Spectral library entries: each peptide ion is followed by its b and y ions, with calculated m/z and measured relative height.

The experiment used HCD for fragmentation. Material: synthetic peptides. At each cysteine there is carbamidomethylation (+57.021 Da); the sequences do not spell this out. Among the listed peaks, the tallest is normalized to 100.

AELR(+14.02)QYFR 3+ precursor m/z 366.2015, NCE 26
175.1190 | 5% [y1]; 201.0870 | 7% [b2]
322.1874 | 4% [y2]; 392.2166 | 9% [y5^2]
448.7587 | 100% [y6^2]; 485.2507 | 5% [y3]
513.2800 | 59% [y7^2]; 613.3093 | 6% [y4]

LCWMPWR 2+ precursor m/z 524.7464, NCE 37
175.1190 | 38% [y1]; 274.1220 | 31% [b2]
361.1983 | 5% [y2]; 458.2510 | 70% [y3]
589.2915 | 49% [y4]; 775.3708 | 100% [y5]
935.4015 | 23% [y6]

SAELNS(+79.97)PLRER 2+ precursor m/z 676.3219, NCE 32
159.0764 | 46% [b2]; 175.1190 | 64% [y1]
288.1190 | 100% [b3]; 304.1616 | 32% [y2]
335.7034 | 47% [y5^2]; 401.2031 | 12% [b4]
460.2627 | 11% [y3]; 532.7661 | 26% [y8^2]
670.3995 | 81% [y5]

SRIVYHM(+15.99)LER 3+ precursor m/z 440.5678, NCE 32
175.1190 | 37% [y1]; 244.1404 | 9% [b2]
304.1616 | 12% [y2]; 310.1818 | 2% [b5^2]
351.1736 | 8% [y5^2]; 357.2245 | 12% [b3]
378.7112 | 35% [b6^2]; 417.2456 | 41% [y3]
432.7053 | 3% [y6^2]; 452.2289 | 8% [b7^2]
456.2929 | 40% [b4]; 564.2810 | 18% [y4]
573.2922 | 3% [b9^2]; 619.3562 | 100% [b5]
701.3399 | 4% [y5]; 756.4152 | 7% [b6]